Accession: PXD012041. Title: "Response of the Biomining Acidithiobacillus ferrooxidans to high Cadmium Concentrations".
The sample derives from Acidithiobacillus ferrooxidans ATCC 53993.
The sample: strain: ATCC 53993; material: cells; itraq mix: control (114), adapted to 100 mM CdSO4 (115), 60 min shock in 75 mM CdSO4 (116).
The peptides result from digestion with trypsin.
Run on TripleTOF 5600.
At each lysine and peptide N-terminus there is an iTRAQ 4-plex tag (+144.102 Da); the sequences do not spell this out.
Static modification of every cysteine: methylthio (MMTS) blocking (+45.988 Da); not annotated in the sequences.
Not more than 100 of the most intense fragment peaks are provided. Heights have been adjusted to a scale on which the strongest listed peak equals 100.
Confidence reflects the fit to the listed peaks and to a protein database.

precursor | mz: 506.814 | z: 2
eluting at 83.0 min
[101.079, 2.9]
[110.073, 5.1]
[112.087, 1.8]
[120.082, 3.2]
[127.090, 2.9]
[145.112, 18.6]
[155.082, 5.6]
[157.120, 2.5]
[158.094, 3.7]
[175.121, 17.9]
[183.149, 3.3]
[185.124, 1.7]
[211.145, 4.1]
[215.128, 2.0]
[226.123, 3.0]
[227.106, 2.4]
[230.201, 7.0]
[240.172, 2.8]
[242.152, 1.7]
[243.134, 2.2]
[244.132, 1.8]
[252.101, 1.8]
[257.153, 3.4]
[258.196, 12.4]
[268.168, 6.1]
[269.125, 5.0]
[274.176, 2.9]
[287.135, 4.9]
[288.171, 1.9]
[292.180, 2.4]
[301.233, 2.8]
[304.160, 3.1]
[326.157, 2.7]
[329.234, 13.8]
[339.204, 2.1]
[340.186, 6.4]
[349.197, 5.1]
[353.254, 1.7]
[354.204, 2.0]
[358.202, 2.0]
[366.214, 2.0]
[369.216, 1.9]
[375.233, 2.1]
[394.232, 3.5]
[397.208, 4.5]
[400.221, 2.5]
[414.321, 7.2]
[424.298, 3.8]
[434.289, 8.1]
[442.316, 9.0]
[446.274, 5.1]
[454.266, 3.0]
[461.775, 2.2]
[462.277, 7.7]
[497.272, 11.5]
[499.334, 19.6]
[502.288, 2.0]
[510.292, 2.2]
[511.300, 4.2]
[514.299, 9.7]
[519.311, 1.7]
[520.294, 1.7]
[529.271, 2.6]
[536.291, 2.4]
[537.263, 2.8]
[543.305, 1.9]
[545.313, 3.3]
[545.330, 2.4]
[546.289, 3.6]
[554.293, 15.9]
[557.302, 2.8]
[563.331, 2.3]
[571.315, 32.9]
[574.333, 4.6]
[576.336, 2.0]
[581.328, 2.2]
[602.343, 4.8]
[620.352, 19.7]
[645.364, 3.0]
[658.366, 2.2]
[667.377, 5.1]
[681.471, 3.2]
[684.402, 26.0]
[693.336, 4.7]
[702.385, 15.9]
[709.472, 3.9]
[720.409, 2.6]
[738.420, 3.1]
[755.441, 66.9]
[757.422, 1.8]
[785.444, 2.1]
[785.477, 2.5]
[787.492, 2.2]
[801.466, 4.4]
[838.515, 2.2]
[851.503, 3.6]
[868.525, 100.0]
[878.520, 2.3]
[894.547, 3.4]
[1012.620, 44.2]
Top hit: LALGPLER (prob. 0.99)
Chemical formula: C43[13C]3H81N12[15N]O12
Bond coverage: 6 of 7
From protein: DNA-directed RNA polymerase subunit alpha (rpoA, A0A2W1K6M9)
Position in protein: 25-32
Measured neutral mass: 1011.613 Da
Order not fixed by the main ion series: P5-L6
Annotated peaks: {"y7": 755.441, "parent": 1012.620, "y5": 571.315, "y6": 684.402, "b4": 499.334, "y1": 175.121, "y5-NH3": 554.293, "b2": 329.234, "b1": 258.196, "y4-NH3": 497.272, "y4": 514.299, "b3": 442.316, "a3": 414.321, "a1": 230.201, "int(PLE)": 340.186, "int(LGP)": 268.168, "int(GP)": 155.082, "y6-NH3": 667.377, "y2-NH3": 287.135, "int(GPLE)": 397.208, "int(PL)": 211.145, "b6": 709.472, "b3-H2O": 424.298, "y1-NH3": 158.094, "int(PL-CO)": 183.149, "y2": 304.160, "y7-NH3": 738.420, "a2": 301.233, "y3-NH3": 400.221, "int(LE)": 243.134, "b7": 838.515, "int(ALGP)": 339.204, "y7-H2O 2+": 369.216, "immonium R-NH3": 112.087, "int(ALG)": 242.152}